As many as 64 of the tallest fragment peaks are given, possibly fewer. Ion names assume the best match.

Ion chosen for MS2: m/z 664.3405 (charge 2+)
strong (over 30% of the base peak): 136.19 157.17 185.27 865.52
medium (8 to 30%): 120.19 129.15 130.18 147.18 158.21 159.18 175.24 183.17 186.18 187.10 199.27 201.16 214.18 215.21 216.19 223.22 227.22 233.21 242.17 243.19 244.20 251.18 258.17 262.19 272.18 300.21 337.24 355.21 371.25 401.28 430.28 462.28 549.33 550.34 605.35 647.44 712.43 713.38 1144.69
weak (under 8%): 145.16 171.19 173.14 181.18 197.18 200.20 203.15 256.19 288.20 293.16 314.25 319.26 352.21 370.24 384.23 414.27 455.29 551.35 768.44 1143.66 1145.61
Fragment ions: 147.18 (y1), 262.19 (y2), 462.28 (y4), 549.33 (y5), 712.43 (y6), 1143.66 (y11), 185.27 (b2), 272.18 (b3), 129.15 (y1-H2O), 157.17 (a2), 136.19 (immonium Y)
Assignment: AISGSSIYSTVDK (confidence 99%)
Modified residues: none; Molecular formula: C57H94N14O22; Theoretical neutral mass: 1326.6667 Da; Precursor mass error: -0.2 ppm; Explained intensity: 32%; Bonds covered: 7 of 12; Protein: Uncharacterized protein LOC726722 (LOC726722, A0A7M7MH87); Organism: Apis mellifera; Termini: one end was not made by the enzyme

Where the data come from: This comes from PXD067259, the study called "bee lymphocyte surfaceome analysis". The sample originates from Apis mellifera. The study maps the cell surface proteome (surfaceome) of honey bee hemocytes to catalogue proteins that mediate immune cell interactions. Hemocytes were shaved with trypsin to release surface peptides, which were analysed by shotgun proteomics alongside transcriptomics. The proteins were cleaved with trypsin. Acquired on Orbitrap Exploris 240 with HCD. Expect fragment mass errors of up to 0.5 m/z.